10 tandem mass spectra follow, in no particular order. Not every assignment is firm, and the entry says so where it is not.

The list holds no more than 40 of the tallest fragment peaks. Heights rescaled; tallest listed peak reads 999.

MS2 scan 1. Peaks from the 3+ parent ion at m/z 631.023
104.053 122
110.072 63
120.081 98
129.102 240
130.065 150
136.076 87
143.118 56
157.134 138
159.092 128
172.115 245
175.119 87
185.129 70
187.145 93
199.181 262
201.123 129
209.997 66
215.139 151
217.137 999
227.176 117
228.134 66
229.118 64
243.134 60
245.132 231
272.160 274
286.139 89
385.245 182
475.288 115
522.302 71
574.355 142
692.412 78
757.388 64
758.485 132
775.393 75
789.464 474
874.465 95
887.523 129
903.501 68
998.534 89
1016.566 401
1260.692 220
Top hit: KTASQTASVLNPGLSLFR as its M+1 isotope (prob. 0.90)
Peaks accounted for: 120.081: Imm-F, 175.119: y1, 522.302: y4, 692.412: y6, 757.388: b8-H2O, 775.393: b8, 789.464: y7, 874.465: b9, 903.501: y8

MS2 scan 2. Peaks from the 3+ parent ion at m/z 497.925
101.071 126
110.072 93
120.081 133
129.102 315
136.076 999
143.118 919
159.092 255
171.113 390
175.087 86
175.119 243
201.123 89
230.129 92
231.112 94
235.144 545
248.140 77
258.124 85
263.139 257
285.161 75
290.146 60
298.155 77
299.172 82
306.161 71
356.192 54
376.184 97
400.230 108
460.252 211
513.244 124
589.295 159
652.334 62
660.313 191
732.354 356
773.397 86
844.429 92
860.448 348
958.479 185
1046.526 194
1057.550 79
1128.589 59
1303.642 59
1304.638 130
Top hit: AVQFWKE(me)EGLDR (prob. 0.90)
Peaks accounted for: 101.071: Imm-Q, 120.081: Imm-F, 143.118: a2, 159.092: Imm-W, 171.113: b2, 175.119: y1, 290.146: y2, 299.172: b3, 460.252: y4, 589.295: y5, 732.354: y6, 860.448: y7, 1046.526: y8, 1303.642: y10-H2O, 1304.638: y10-NH3

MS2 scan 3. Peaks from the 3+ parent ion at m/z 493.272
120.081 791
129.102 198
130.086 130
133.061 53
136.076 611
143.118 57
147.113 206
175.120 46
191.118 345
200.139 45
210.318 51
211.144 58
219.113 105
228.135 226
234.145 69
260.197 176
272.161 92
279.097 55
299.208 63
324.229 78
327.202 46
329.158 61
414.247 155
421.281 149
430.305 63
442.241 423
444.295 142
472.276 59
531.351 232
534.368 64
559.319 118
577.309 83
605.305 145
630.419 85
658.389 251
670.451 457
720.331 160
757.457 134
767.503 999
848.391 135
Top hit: RN(deam)GLYDQVTGILK (prob. 0.90)
Peaks accounted for: 129.102: y1-H2O, 130.086: y1-NH3, 136.076: Imm-Y, 147.113: y1, 260.197: y2, 272.161: internal-TGI, 329.158: b3, 414.247: a4, 430.305: y4, 442.241: b4, 531.351: y5, 577.309: a5, 605.305: b5, 630.419: y6, 720.331: b6, 848.391: b7

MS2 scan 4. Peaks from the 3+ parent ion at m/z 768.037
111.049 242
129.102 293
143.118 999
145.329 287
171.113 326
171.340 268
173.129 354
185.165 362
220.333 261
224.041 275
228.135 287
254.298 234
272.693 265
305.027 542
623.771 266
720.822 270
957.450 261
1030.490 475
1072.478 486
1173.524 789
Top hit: GLGIEKDDTTVTDEDVQN(-nh3)ELK (prob. 0.35); else GLGIEKDDTTVTDEDVQ(-nh3)NELK (prob. 0.05); else something else (prob. 0.60)
Peaks accounted for (top candidate): 129.102: y1-H2O, 143.118: a2, 171.113: b2, 228.135: b3, 957.450: y8, 1030.490: b10, 1072.478: y9, 1173.524: y10

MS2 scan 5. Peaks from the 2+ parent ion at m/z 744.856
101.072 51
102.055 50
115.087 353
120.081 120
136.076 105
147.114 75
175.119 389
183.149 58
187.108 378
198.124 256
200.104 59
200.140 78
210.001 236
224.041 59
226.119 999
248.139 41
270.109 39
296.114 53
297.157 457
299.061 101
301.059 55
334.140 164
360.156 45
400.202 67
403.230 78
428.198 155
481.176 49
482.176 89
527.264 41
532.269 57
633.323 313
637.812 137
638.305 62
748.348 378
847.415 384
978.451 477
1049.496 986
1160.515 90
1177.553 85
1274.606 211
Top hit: DVPQAMVDTELDR (prob. 0.99)
Peaks accounted for: 101.072: Imm-Q, 102.055: Imm-E, 175.119: y1, 187.108: a2, 198.124: internal-PQ-CO, 200.104: internal-QA, 226.119: internal-PQ, 297.157: internal-PQA, 403.230: y3, 428.198: internal-PQAM, 527.264: internal-PQAMV, 532.269: y4, 633.323: y5, 637.812: y11^2, 748.348: y6, 847.415: y7, 978.451: y8, 1049.496: y9, 1160.515: y10-NH3, 1177.553: y10, 1274.606: y11

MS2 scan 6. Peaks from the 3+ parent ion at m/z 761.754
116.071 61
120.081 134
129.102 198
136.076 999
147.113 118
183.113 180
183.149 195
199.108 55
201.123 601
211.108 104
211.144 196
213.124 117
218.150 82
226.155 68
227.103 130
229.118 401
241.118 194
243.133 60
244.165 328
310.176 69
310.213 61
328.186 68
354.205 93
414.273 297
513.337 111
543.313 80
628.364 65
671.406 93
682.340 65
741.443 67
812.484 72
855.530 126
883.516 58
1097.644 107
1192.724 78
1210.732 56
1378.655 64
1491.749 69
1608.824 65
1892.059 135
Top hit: EVYPELAE(me)QLELAIKGELPK (prob. 0.65); else EVYPE(me)LAEQLELAIKGELPK (prob. 0.20); else something else (prob. 0.15)
Peaks accounted for (top candidate): 129.102: y1-H2O, 136.076: Imm-Y, 147.113: y1, 183.149: internal-LP-CO, 199.108: internal-PE-CO, 201.123: a2, 211.108: b2-H2O, 211.144: internal-LP, 226.155: y2-H2O, 227.103: internal-PE, 229.118: b2, 243.133: internal-EL, 244.165: y2, 310.176: internal-LAE(me)-H2O, 328.186: internal-LAE(me), 543.313: y5, 671.406: y6, 682.340: internal-PELAE(me)Q, 855.530: y8, 1097.644: y10, 1192.724: y11-H2O, 1210.732: y11, 1892.059: y17

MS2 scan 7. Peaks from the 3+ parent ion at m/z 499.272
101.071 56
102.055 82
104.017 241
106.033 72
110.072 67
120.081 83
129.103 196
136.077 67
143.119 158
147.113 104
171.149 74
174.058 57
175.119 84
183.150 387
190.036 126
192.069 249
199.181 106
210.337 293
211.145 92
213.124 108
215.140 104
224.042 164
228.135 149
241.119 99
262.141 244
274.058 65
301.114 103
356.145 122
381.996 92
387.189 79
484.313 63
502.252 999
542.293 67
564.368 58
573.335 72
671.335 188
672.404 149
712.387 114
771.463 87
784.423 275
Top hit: DGQKLELPIPE(me)DK (prob. 0.85); else something else (prob. 0.15)
Peaks accounted for: 101.071: Imm-Q, 102.055: Imm-E, 129.103: y1-H2O, 147.113: y1, 262.141: y2, 301.114: b3, 356.145: internal-PE(me)D, 387.189: y3-H2O, 484.313: internal-KLEL, 502.252: y4, 542.293: b5, 671.335: b6, 712.387: y6, 784.423: b7

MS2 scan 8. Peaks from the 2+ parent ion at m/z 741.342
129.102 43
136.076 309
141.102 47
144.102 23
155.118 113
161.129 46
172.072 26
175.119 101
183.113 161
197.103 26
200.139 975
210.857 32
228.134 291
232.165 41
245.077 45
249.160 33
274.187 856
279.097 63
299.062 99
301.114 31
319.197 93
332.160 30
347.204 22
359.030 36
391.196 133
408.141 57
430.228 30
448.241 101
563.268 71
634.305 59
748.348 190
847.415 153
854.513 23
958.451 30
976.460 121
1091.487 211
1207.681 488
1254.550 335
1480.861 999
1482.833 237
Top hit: no reliable match

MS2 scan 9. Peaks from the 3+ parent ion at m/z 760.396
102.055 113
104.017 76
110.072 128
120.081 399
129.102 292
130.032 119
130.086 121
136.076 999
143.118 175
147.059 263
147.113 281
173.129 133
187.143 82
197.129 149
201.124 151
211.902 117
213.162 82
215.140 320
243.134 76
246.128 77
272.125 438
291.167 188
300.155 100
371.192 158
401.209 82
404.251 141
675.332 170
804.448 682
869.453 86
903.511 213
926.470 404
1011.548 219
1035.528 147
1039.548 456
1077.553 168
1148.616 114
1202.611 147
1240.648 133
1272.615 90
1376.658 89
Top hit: DRLNQIEGIYC[+71.0371]VGSE[+14.0157]ILGSK (prob. 0.35); else something else (prob. 0.65)
Peaks accounted for: 102.055: Imm-E, 129.102: y1-H2O, 130.086: y1-NH3, 136.076: Imm-Y, 147.113: y1, 215.140: internal-IE-CO, 243.134: internal-IE, 291.167: y3, 300.155: internal-IEG, 371.192: internal-QIE, 404.251: y4, 804.448: y8, 869.453: b7, 903.511: y9, 926.470: b8, 1039.548: b9, 1077.553: y10, 1202.611: b10, 1240.648: y11, 1376.658: b11

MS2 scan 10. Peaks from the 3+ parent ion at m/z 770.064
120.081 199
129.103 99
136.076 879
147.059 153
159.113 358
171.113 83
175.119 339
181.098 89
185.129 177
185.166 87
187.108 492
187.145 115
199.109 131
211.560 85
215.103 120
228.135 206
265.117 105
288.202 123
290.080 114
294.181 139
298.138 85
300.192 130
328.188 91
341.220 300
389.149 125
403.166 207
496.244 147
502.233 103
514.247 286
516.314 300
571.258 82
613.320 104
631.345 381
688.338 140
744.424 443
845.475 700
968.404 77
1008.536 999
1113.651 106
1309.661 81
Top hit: SVIC[+71.0371]DVPTLSDVYTIN[+0.9840]EVLR (prob. 0.90)
Peaks accounted for: 136.076: Imm-Y, 159.113: a2, 171.113: internal-PT-CO, 175.119: y1, 181.098: internal-PT-H2O, 187.108: b2, 199.109: internal-PT, 215.103: internal-DV, 265.117: internal-YT, 288.202: y2, 290.080: internal-C[+71.0371]D, 300.192: b3, 389.149: internal-C[+71.0371]DV, 403.166: internal-IC[+71.0371]D, 502.233: internal-VIC[+71.0371]D, 514.247: internal-PTLSD, 516.314: y4, 571.258: b5-H2O, 613.320: internal-PTLSDV, 631.345: y5, 688.338: b6, 744.424: y6, 845.475: y7, 1008.536: y8, 1309.661: y11

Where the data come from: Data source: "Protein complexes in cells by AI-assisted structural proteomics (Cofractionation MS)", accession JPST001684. In terms of species, the sample is from Bacillus subtilis subsp. subtilis str. 168. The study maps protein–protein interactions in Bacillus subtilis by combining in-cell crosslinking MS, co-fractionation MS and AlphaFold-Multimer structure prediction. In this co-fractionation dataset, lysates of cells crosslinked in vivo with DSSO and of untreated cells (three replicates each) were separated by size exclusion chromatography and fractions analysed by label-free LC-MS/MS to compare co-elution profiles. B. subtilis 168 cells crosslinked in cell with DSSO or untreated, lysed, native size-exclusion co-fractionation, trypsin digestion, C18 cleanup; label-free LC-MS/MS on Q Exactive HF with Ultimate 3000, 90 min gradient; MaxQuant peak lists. Digestion was done with trypsin.